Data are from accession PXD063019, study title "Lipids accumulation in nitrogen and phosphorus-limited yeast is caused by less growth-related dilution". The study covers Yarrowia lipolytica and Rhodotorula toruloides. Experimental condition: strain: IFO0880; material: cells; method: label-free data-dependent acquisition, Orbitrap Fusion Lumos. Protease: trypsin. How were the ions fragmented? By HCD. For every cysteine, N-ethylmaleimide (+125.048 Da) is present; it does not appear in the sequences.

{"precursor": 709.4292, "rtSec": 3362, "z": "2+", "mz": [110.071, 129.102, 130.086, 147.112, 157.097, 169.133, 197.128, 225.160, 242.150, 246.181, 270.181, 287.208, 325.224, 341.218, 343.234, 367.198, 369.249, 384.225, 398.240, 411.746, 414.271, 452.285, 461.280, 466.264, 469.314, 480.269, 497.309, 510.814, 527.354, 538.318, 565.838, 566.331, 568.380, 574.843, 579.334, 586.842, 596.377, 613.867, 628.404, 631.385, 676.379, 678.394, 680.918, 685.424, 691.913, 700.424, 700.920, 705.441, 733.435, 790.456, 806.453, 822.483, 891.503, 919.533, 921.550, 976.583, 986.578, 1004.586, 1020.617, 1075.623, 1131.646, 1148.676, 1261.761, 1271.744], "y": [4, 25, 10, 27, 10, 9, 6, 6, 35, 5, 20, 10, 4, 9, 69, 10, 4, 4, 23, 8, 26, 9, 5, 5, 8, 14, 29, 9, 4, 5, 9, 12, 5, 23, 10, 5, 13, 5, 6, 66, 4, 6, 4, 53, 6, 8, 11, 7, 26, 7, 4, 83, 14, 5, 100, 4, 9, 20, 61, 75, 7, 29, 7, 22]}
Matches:
1. GVLQVVHGTIAPVK, probability 99%
PTMs: none
Chemical formula: C65H112N18O17
Theoretical neutral mass: 1416.8453 Da
Error: -1.0 ppm
Explained intensity: 91%
Annotation:
imm H 110.071
a(2) 129.102
y(1)-17 130.086
y(1) 147.112
b(2) 157.097
internal PV-28 169.133
internal PV 197.128
internal LQ 242.150
y(2) 246.181
b(3) 270.181
y(3)-18 325.224
internal VLQ 341.218
y(3) 343.234
b(4) 398.240
y(8)^2 411.746
y(4) 414.271
y(9)^2 461.280
a(5) 469.314
b(5) 497.309
y(10)^2 510.814
y(5) 527.354
b(11)^2 538.318
y(11)-18^2 565.838
y(11)-17^2 566.331
a(6) 568.380
y(11)^2 574.843
b(12)^2 586.842
b(6) 596.377
y(6) 628.404
y(12)^2 631.385
y(13)^2 680.918
y(7) 685.424
prec-18^2 700.424
prec-17^2 700.920
a(7) 705.441
b(7) 733.435
b(8) 790.456
y(8) 822.483
b(9) 891.503
y(9) 921.550
b(10)-18 986.578
b(10) 1004.586
y(10) 1020.617
b(11) 1075.623
y(11)-17 1131.646
y(11) 1148.676
y(12) 1261.761
b(13) 1271.744